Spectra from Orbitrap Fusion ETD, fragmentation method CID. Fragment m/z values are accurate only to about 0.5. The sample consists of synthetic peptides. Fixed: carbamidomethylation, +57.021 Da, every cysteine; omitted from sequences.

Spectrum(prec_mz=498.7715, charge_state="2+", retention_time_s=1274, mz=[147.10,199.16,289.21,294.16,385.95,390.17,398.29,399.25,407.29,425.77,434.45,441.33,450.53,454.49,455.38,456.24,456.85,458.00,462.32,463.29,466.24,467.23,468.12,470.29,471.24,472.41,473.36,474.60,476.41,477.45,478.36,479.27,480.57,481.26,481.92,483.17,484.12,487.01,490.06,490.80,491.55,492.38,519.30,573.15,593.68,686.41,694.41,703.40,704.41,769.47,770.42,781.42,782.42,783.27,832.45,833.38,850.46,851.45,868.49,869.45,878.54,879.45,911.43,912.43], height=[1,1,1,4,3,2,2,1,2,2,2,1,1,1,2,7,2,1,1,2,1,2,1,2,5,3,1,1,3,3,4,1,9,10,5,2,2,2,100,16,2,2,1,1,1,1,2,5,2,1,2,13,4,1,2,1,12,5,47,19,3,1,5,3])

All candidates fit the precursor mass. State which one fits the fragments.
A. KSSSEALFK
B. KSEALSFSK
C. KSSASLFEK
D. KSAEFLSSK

Answer: A
b and y ions with a match: 13 for A, 7 for B, 7 for C and 6 for D.

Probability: 99%
Marked peaks: 294.16 -> y(2), 478.36 -> y(4), 694.41 -> y(6), 781.42 -> y(7), 868.49 -> y(8), 703.40 -> b(7), 850.46 -> b(8), 490.06 -> precursor-H2O 2+, 479.27 -> y(4) isotope, 704.41 -> b(7) isotope, 782.42 -> y(7) isotope, 869.45 -> y(8) isotope